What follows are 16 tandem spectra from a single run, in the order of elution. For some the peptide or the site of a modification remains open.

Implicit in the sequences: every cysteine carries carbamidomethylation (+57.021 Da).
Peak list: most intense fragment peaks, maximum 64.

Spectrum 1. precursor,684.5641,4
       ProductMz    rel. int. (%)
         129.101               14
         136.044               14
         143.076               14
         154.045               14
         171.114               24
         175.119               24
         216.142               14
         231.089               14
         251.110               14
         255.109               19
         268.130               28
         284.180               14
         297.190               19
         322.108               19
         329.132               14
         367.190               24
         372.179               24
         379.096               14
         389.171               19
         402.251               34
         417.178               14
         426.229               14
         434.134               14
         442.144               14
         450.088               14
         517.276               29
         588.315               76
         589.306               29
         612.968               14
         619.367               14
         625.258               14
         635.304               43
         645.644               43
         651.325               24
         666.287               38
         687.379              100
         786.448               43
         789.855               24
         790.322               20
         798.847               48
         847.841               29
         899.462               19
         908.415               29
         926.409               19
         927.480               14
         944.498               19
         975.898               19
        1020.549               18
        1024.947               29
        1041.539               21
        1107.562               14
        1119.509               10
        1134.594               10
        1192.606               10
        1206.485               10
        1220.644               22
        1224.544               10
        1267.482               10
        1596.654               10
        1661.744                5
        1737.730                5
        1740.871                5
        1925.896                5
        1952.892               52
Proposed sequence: RSLS(ph)HTSKDDDQEDPSAVVADVQR
Est. probability: 0.30
Alternatives: RS(ph)LSHTSKDDDQEDPSAVVADVQR 0.25; RSLSHTS(ph)KDDDQEDPSAVVADVQR 0.20; RSLSHT(ph)SKDDDQEDPSAVVADVQR 0.15
The peaks do not settle the modification site.
Marked peaks, assuming the first: y6 687.379, y5 588.315, b14-98^2 798.847, y7 786.448, y3 402.251, y4 517.276, b14^2 847.841, b18^2 1024.947, y1 175.119, b13^2 790.322, b17-98^2 926.409, y9 944.498, y9-17 927.480, a2 216.142, b11-98 1224.544

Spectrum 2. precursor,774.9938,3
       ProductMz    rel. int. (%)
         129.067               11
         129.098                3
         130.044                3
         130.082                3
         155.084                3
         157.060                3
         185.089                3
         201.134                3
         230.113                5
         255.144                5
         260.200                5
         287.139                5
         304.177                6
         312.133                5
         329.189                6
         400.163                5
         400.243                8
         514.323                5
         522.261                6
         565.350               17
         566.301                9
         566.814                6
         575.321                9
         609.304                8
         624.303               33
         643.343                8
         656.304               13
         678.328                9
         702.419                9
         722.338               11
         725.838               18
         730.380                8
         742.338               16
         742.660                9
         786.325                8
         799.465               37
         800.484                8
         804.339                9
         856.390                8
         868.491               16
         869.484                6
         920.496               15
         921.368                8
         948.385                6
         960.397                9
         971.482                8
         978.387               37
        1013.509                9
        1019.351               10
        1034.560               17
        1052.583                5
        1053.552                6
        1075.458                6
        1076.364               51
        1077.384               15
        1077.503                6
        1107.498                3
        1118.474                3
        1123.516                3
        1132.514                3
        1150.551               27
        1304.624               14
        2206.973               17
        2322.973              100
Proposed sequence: SS(ph)SSM(ox)RESAGPPSS(ph)PGGSGALLK
Est. probability: 0.35
Alternatives: S(ph)SSSM(ox)RESAGPPSS(ph)PGGSGALLK 0.20; SSS(ph)SM(ox)RESAGPPSS(ph)PGGSGALLK 0.10; SSSS(ph)M(ox)RESAGPPSS(ph)PGGSGALLK 0.10; another sequence or form 0.25
The peaks do not settle the modification site.
Marked peaks, assuming the first: p 2322.973, b10 1076.364, b10-98 978.387, y9 799.465, y13^2 624.303, y12 1150.551, y10-98 868.491, p-98^3 742.338, y14 1304.624, b9 1019.351, y13-98^2 575.321, y8 702.419, b9-98 921.368, y9^2 400.243, b11-98 1075.458, y2 260.200, y12-98 1052.583, b2-98 157.060, y22^2 1118.474

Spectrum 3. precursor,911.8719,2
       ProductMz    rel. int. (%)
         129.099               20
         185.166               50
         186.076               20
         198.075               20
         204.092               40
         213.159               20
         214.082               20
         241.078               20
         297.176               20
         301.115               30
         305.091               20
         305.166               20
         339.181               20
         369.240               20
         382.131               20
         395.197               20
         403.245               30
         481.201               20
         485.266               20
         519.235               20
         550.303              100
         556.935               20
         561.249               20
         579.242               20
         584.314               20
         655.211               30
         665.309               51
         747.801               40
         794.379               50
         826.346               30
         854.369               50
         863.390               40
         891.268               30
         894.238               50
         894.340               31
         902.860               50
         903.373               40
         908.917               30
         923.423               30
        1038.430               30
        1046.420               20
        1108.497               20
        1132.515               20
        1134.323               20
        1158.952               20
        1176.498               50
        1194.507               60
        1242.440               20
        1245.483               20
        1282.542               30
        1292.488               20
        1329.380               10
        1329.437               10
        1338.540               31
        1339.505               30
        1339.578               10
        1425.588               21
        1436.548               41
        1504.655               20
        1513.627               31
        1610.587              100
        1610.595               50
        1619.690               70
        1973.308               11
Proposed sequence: IVSSGSSS(ph)DEEDFVER
Est. probability: 0.70
Alternatives: IVSSGSS(ph)SDEEDFVER 0.30
The peaks do not settle the modification site.
Marked peaks, assuming the first: y4 550.303, y14 1610.587, y10-98 1194.507, a2 185.166, y6 794.379, p-18^2 902.860, y12 1436.548, p-17^2 903.373, y12-98 1338.540, y7 923.423, y8 1038.430, y13-98 1425.588, b2 213.159, y10 1292.488

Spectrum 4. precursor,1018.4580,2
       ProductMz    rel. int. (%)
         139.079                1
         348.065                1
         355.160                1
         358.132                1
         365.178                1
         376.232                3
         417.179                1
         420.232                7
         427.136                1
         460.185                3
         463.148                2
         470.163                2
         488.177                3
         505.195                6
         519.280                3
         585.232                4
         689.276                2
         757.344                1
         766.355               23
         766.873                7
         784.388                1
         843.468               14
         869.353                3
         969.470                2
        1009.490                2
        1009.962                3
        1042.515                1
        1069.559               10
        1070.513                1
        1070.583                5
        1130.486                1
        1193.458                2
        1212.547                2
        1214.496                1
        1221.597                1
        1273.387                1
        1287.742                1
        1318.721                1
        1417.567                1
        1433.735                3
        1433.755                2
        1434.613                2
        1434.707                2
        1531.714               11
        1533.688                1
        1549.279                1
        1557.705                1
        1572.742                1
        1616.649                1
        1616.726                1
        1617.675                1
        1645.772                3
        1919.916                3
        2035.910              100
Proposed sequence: FGDANPPTS(ph)PEPQVVGSTR
Est. probability: 0.80
Alternatives: FGDANPPT(ph)SPEPQVVGSTR 0.10
The peaks do not settle the modification site.
Marked peaks, assuming the first: p 2035.910, y14^2 766.355, y8 843.468, y14 1531.714, y10 1069.559, b5 505.195, b6-17 585.232, b5-17 488.177, y5 519.280, p-17^2 1009.962, y14-98 1433.735, y15 1645.772, p-98^2 969.470, b11 1193.458, y14-18^2 757.344, internal-EPQ 355.160, b15 1616.726

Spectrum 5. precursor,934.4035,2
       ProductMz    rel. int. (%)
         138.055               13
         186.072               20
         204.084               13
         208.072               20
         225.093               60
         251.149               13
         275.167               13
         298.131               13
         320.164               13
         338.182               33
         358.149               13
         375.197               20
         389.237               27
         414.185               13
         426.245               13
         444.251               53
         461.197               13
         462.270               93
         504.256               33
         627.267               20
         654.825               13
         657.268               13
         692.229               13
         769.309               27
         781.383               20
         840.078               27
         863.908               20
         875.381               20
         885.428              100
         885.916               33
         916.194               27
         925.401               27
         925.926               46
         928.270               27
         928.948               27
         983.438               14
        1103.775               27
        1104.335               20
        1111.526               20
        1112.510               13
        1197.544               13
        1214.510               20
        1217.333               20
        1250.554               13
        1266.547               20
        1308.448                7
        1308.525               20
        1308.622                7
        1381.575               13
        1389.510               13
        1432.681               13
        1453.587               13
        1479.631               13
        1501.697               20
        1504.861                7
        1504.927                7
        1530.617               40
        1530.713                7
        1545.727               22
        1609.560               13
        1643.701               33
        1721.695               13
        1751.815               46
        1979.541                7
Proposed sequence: SHLSNDDDVT(ph)SLDELK
Est. probability: 0.45
Alternatives: SHLSNDDDVTS(ph)LDELK 0.45
The peaks do not settle the modification site.
Marked peaks, assuming the first: y13 1530.617, b3 338.182, y14 1643.701, y3 389.237, b7 769.309, p-18^2 925.401, y14-98 1545.727, y10 1214.510, b12-98 1266.547, b13-98 1381.575, b15 1721.695

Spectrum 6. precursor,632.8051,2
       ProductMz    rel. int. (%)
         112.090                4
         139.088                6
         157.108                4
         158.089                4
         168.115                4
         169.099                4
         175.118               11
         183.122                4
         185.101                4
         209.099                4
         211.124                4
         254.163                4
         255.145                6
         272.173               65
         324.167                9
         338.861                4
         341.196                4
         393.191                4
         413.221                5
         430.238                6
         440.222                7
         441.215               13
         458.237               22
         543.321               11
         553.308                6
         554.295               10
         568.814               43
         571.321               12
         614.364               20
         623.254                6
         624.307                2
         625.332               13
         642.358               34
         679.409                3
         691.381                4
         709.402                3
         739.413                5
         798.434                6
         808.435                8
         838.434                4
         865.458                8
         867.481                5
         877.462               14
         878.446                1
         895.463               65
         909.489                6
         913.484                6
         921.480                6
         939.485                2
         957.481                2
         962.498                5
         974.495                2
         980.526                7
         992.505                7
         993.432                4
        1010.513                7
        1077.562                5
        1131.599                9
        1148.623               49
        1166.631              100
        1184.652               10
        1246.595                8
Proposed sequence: RATELAPSS(ph)PR
Est. probability: 0.98
Molecular formula: C49H86N17O20P
Stretches of unproven order: R1-E4, S8-S9
Marked peaks: y2 272.173, b9-98 895.463, b6 642.358, b4 458.237, a6 614.364, b4-17 441.215, b6-17 625.332, b5 571.321, y1 175.118, b5-17 554.295, b8-18 808.435, y10-98 1010.513, b4-18 440.222, b10-98 992.505, y2-17 255.145, b5-18 553.308, y5 623.254, b7 739.413, y3-98 341.196, b9 993.432, y1-18 157.108, internal-AP 169.099, y2-18 254.163, y8-98 838.434, y7-98 709.402, y9-98 939.485

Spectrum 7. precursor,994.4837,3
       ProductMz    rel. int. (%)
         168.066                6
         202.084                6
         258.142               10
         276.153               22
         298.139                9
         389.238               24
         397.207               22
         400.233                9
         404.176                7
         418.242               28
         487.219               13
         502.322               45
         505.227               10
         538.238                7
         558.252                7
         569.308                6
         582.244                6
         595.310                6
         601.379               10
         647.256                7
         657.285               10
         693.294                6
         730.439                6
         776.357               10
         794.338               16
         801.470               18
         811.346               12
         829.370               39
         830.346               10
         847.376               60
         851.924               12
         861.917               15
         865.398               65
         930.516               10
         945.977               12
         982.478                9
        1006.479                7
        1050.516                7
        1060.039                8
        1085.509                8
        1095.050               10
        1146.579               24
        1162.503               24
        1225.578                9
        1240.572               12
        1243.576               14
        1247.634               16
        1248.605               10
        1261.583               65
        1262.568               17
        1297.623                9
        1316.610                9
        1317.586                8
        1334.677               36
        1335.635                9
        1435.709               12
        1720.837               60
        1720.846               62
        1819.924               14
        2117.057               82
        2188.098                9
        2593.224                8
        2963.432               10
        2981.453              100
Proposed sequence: NSTTTSTTAPAEVPTSTSTSEEAEVLIEK
Est. probability: 0.99
Molecular formula: C123H205N31O54
Stretches of unproven order: N1-S2, S6-T7, P10-E12, P14-S16, S20-E21, E24-V25, E28-K29
Marked peaks: y20 2117.057, b9 865.398, b13 1261.583, y16 1720.846, b9-18 847.376, y4 502.322, y12 1334.677, y3 389.238, y10 1146.579, b12 1162.503, y2 276.153, internal-PAEV 397.207, y7 801.470, y11 1247.634, b8 794.338, b13-18 1243.576, y17 1819.924, b5-18 487.219, y13 1435.709, y16-18^2 851.924, b8-18 776.357, y2-18 258.142, b5 505.227, y8 930.516, y21 2188.098, internal-PAE 298.139, b26 2593.224, y20-17^2 1050.516, b4 404.176, b2 202.084, internal-PAEVPT 595.310, b7 693.294, y6 730.439

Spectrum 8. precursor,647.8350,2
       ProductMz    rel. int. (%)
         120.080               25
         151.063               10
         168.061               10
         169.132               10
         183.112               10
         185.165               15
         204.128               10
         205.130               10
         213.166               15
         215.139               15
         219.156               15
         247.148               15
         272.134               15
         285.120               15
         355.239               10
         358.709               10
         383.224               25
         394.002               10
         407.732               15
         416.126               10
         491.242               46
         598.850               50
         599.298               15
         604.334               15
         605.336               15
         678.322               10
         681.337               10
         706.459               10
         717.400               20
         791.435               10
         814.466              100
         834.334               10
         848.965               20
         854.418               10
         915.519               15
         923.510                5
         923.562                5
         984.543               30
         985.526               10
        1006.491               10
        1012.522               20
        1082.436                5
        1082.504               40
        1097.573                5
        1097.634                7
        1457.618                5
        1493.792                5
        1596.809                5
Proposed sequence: VLS(ph)TPLLSDAAK
Est. probability: 0.85
Alternatives: VLST(ph)PLLSDAAK 0.15
The peaks do not settle the modification site.
Molecular formula: C54H96N13O21P
Stretches of unproven order: V1-L2, S8-D9, A10-K12
Marked peaks, assuming the first: y8 814.466, p-98^2 598.850, y5 491.242, y10 1082.504, y10-98 984.543, b4-98 383.224, y7 717.400, a2 185.165, y8^2 407.732, y6 604.334, y9 915.519, b7-98 706.459, b9 1006.491, y11-98 1097.634

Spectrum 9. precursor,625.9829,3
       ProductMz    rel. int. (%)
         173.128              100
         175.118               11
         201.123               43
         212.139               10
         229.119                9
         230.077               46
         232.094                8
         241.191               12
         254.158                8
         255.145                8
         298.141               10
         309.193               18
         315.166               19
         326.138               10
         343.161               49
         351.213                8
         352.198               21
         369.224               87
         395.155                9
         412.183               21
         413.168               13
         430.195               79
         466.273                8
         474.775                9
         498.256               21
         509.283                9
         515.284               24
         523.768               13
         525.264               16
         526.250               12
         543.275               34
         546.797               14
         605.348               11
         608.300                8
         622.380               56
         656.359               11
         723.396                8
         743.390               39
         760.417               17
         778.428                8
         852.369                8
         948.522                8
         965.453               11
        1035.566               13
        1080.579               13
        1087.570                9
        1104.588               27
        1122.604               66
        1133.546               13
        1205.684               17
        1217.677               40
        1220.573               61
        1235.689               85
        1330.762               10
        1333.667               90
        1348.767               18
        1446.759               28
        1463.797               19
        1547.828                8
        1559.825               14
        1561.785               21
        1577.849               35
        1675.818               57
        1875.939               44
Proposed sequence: SLNDIISSGLSS(ph)PRPPR
Est. probability: 0.45
Alternatives: SINDIISSGLSS(ph)PRPPR 0.45
I/L variants: identical fragment masses.
Marked peaks, assuming the first: a2 173.128, y12 1333.667, y3 369.224, y12-98 1235.689, b4 430.195, y11-98 1122.604, y11 1220.573, y15 1675.818, y5 622.380, internal-LND 343.161, internal-ND 230.077, p 1875.939, b2 201.123, b7 743.390, y15-98 1577.849, b5 543.275, y13 1446.759, a5 515.284, b4-18 412.183, y3-17 352.198, y14 1561.785, y14-98 1463.797, b3 315.166, y13-98 1348.767, b5-18 525.264, y10 1133.546, y9^2 523.768, b4-17 413.168, y10-98 1035.566, b5-17 526.250, b6 656.359, y1 175.118, y5-17 605.348, b3-17 298.141, internal-DI 229.119, y9-98^2 474.775, b11 1087.570, y3-18 351.213, y7-98 778.428, y9-98 948.522, y2-17 255.145, internal-SSG 232.094

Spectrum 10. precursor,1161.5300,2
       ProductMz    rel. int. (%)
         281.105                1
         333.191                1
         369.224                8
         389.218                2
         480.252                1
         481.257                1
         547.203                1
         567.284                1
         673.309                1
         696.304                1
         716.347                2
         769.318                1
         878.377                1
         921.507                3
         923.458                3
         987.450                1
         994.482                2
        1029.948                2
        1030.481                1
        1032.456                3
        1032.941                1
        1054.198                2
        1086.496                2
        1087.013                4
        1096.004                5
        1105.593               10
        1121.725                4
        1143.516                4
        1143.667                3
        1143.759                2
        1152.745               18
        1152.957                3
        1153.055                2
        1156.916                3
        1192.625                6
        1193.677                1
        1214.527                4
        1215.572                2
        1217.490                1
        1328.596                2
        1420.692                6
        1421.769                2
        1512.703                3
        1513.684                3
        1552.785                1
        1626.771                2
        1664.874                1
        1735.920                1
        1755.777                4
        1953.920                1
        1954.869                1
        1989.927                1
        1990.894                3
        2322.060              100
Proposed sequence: S(ph)SSSASALMDLSPSPPTSAVPPR
Est. probability: 0.55
Alternatives: SSSS(ph)ASALMDLSPSPPTSAVPPR 0.10; SSSSAS(ph)ALMDLSPSPPTSAVPPR 0.10; SSS(ph)SASALMDLSPSPPTSAVPPR 0.05; another sequence or form 0.20
The peaks do not settle the modification site.
Marked peaks, assuming the first: p 2322.060, y11 1105.593, y3 369.224, y12 1192.625, y9 921.507, b11-98 1032.456, b8-98 673.309, b12 1217.490, y16 1664.874, y17 1735.920

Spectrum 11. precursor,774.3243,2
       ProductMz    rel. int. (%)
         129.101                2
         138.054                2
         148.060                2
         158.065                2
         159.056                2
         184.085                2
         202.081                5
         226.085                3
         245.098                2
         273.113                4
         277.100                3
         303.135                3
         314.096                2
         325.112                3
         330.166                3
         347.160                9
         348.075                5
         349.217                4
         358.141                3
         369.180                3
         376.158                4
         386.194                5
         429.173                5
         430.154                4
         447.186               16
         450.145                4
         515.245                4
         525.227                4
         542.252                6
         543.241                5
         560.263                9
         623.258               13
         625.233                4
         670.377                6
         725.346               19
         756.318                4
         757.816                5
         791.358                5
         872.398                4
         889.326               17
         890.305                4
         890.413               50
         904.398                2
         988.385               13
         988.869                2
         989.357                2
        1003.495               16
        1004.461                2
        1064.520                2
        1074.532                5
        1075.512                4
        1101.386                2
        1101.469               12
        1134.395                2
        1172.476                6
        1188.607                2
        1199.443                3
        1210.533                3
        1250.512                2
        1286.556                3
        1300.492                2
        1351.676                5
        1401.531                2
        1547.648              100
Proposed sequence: SSSNAIVS(ph)DEETTK
Est. probability: 0.55
Alternatives: SSSNAIVSDEET(ph)TK 0.20; SSSNAIVSDEETT(ph)K 0.20
The peaks do not settle the modification site.
Marked peaks, assuming the first: p 1547.648, y8-98 890.413, p-98^2 725.346, y7 889.326, b5 447.186, y9-98 1003.495, y8 988.385, y9 1101.469, b6 560.263, b6-18 542.252, y10-98 1074.532, b6-17 543.241, b5-18 429.173, internal-SN 202.081, b5-17 430.154, b4-18 358.141, b11 1199.443, y11 1286.556, b13 1401.531, y1-18 129.101, b12 1300.492

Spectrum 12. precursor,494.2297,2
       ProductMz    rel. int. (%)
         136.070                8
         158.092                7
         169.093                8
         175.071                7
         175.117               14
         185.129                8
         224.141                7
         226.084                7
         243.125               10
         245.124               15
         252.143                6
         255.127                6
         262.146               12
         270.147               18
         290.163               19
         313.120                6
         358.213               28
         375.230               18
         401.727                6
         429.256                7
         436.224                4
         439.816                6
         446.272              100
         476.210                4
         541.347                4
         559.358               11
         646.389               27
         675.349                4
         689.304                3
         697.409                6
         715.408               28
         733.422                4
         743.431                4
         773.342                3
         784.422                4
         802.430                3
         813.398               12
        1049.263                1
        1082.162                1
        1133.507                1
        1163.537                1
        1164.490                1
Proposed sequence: SSS(ph)SLALSR
Est. probability: 0.95
Molecular formula: C36H67N12O18P
Stretches of unproven order: none
Marked peaks: y4 446.272, y3-17 358.213, y7-98 715.408, y6 646.389, y3 375.230, y2-17 245.124, y1 175.117, y2 262.146, y7 813.398, y5 559.358, internal-LA 185.129, y1-17 158.092, b2 175.071, y8-98^2 401.727, y5-18 541.347, y8-98 802.430

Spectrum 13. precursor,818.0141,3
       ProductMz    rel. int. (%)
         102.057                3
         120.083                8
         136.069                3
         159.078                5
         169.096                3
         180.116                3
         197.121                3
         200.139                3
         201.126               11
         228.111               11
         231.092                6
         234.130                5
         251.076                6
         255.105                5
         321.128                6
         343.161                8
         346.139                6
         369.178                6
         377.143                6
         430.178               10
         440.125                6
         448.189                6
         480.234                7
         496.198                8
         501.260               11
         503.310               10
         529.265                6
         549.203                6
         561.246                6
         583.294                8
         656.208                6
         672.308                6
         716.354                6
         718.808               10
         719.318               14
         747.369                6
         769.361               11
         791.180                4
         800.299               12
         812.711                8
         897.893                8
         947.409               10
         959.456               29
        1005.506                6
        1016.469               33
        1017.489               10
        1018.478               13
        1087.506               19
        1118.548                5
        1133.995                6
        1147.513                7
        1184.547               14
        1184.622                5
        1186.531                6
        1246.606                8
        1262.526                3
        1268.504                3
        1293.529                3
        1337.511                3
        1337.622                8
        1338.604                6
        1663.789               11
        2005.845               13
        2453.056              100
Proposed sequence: ADGGFIMSAS(ph)HNPAGPDEDWGIK
Est. probability: 0.55
Alternatives: ADGGFIMS(ph)ASHNPAGPDEDWGIK 0.30
The peaks do not settle the modification site.
Marked peaks, assuming the first: y9 1016.469, y8 959.456, y10 1087.506, y11 1184.547, b5-18 430.178, imm(F) 120.083, y8^2 480.234, y6 747.369, b14-98 1338.604, b5 448.189, a2 159.078, imm(E) 102.057

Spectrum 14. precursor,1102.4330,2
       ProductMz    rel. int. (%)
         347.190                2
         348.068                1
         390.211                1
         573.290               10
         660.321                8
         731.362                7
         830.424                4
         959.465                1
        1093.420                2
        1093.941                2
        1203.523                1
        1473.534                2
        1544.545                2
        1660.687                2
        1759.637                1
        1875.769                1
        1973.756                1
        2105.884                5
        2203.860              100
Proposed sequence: MVGSAGS(ph)ESDDEEVASPEAEK
Est. probability: 0.45
Alternatives: MVGSAGSES(ph)DDEEVASPEAEK 0.35; MVGS(ph)AGSESDDEEVASPEAEK 0.15
The peaks do not settle the modification site.
Marked peaks, assuming the first: p 2203.860, y5 573.290, y6 660.321, y7 731.362, y8 830.424, p-18^2 1093.420, b15 1544.545, y16-98 1660.687, b14 1473.534, y3 347.190, p-17^2 1093.941, y19 1973.756, y9 959.465, y11 1203.523, y19-98 1875.769

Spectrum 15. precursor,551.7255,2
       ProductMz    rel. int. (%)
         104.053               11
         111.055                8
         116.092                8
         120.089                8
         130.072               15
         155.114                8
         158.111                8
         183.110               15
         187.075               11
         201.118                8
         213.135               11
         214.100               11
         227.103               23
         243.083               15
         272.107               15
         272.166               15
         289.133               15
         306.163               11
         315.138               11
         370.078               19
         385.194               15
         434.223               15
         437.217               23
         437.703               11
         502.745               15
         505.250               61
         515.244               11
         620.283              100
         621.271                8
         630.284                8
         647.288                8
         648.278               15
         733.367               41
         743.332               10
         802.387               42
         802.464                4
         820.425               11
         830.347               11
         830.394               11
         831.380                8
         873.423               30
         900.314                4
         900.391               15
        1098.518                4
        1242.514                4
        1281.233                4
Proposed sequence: MAS(ph)IDAQMR
Est. probability: 0.99
Molecular formula: C40H72N13O17PS2
Stretches of unproven order: M1-S3, M8-R9
Marked peaks: y5 620.283, y4 505.250, y7-98 802.387, y6 733.367, y8-98 873.423, y8-98^2 437.217, b3 370.078, b3-98 272.107, y2-17 289.133, b4-98 385.194, y3 434.223, p-98^2 502.745, y2 306.163, imm(M) 104.053, b8-98 830.347

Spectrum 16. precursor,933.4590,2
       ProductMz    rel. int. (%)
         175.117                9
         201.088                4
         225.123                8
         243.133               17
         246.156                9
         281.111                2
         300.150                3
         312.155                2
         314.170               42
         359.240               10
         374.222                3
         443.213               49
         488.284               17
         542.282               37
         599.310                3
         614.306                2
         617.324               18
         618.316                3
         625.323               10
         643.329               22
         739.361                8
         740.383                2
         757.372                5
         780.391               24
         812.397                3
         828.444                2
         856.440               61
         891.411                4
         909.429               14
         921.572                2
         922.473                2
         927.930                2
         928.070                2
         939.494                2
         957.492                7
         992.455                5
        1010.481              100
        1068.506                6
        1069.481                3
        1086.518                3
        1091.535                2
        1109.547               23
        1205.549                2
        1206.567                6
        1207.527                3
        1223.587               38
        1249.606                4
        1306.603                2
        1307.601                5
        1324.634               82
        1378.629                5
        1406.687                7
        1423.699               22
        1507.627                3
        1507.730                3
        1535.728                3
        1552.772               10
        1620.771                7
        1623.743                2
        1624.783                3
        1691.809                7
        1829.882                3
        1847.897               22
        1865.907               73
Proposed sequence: (ac)-SIAEVTNVTEYEELAR
Est. probability: 0.99
Molecular formula: C80H128N20O31
Stretches of unproven order: S1-I2
Marked peaks: y8 1010.481, y11 1324.634, p 1865.907, b8 856.440, b4 443.213, b3 314.170, y10 1223.587, b5 542.282, y6 780.391, y9 1109.547, y12 1423.699, b6 643.329, y5 617.324, b2 243.133, y4 488.284, y7 909.429, b6-18 625.323, y3 359.240, y2 246.156, y1 175.117, b2-18 225.123, b7-18 739.361, b15 1691.809, b14 1620.771, b9 957.492, y12-17 1406.687, b10-18 1068.506, y10-17 1206.567, y11-17 1307.601, b12 1378.629, b7 757.372, y8-18 992.455, b11 1249.606, internal-AE 201.088, y7-18 891.411, y5-18 599.310, y13-17 1535.728, b10 1086.518, y14^2 812.397, y9-18 1091.535, a8 828.444

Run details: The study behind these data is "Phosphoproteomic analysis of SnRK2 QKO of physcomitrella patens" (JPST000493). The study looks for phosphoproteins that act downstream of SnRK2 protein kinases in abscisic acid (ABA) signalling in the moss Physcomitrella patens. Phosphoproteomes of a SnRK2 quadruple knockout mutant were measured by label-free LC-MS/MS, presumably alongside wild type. The protease here was trypsin. Measured on TripleTOF 5600.